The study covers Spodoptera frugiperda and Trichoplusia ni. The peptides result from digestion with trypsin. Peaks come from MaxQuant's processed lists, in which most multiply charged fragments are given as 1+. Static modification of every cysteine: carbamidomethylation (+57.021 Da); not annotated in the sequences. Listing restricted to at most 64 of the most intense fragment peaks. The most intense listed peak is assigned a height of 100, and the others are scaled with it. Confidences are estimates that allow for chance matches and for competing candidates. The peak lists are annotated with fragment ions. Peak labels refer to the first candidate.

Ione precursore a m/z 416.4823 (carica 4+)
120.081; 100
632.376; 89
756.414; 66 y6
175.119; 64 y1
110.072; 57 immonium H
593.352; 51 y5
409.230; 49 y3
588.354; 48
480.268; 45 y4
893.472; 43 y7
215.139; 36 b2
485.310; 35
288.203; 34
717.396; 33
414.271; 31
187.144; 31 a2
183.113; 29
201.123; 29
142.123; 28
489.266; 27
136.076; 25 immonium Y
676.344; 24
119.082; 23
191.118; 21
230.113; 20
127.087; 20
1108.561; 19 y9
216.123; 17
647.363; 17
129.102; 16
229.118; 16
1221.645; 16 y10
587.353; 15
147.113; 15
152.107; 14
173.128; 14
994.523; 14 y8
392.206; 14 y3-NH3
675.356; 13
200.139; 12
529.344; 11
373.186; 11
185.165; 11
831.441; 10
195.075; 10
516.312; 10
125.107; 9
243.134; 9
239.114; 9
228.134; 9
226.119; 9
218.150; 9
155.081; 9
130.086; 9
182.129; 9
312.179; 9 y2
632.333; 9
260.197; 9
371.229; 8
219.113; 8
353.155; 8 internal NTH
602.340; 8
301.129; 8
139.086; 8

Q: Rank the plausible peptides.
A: LTQVLNTHYIAPHR
Estimated probability: 99%

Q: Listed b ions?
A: b2.

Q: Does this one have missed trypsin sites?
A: None were missed.